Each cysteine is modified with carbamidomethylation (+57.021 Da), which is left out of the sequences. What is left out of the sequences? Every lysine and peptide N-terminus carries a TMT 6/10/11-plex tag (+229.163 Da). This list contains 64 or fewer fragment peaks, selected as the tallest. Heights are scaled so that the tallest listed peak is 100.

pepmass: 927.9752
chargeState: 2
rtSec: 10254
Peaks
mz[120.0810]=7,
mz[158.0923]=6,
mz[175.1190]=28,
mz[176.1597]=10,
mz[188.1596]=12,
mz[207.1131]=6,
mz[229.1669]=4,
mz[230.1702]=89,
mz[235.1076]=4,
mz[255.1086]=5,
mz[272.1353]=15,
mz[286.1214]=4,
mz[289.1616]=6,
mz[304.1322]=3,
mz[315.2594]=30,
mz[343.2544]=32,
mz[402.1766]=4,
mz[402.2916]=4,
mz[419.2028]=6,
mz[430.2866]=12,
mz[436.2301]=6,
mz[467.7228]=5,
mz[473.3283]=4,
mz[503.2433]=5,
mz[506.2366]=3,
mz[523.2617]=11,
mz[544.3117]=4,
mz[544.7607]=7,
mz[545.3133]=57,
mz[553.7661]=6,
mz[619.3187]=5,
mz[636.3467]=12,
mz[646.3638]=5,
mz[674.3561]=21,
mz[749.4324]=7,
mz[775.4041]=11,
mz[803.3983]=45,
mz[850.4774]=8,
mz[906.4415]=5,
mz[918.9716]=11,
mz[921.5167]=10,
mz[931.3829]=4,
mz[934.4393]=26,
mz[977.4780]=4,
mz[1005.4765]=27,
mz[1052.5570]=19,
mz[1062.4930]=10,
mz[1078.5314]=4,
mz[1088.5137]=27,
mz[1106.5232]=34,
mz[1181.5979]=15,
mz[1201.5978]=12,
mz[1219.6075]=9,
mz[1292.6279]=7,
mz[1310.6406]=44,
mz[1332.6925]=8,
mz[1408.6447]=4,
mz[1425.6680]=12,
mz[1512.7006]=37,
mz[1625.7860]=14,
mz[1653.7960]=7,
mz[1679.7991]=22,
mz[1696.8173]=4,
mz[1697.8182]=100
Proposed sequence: LSDEEMATILSFNR 99%
Formula: C77[13C]4H132N19[15N]O27S
Calculated monoisotopic mass: 1853.9396 Da
Error: -2.0 ppm
Cleavages seen: 13 of 13
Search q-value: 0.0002
Neutral mass: 1853.936 Da
Labelled peaks:
- 175.1190: y1
- 289.1616: y2
- 436.2301: y3
- 523.2617: y4
- 636.3467: y5
- 749.4324: y6
- 850.4774: y7
- 921.5167: y8
- 1052.5570: y9
- 1181.5979: y10
- 1310.6406: y11
- 1425.6680: y12
- 1512.7006: y13
- 343.2544: b1
- 430.2866: b2
- 545.3133: b3
- 674.3561: b4
- 803.3983: b5
- 934.4393: b6
- 1005.4765: b7
- 1106.5232: b8
- 1219.6075: b9
- 1332.6925: b10
- 158.0923: y1-17
- 272.1353: y2-17
- 419.2028: y3-17
- 506.2366: y4-17
- 619.3187: y5-17
- 1292.6279: y11-18
- 1408.6447: y12-17
- 1088.5137: b8-18
- 1201.5978: b9-18
- 315.2594: a1
- 402.2916: a2
- 646.3638: a4
- 775.4041: a5
- 906.4415: a6
- 977.4780: a7
- 1078.5314: a8
- 918.9716: p-18^2
- 207.1131: internal SF-28
- 235.1076: internal SF
- 286.1214: internal MAT-18
- 304.1322: internal MAT
- 120.0810: imm F
- 230.1702: whole tag

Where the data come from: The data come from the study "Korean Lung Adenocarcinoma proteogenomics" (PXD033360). The biological material was derived from Homo sapiens. The sample: material: lung tissue; clinical group: never-smoker lung adenocarcinoma without EGFR or ALK alteration; extract: tryptic peptides, high-pH reversed-phase fraction, global proteome; fraction: 19. Protein cleavage by trypsin. Instrument and fragmentation method: Q Exactive, HCD.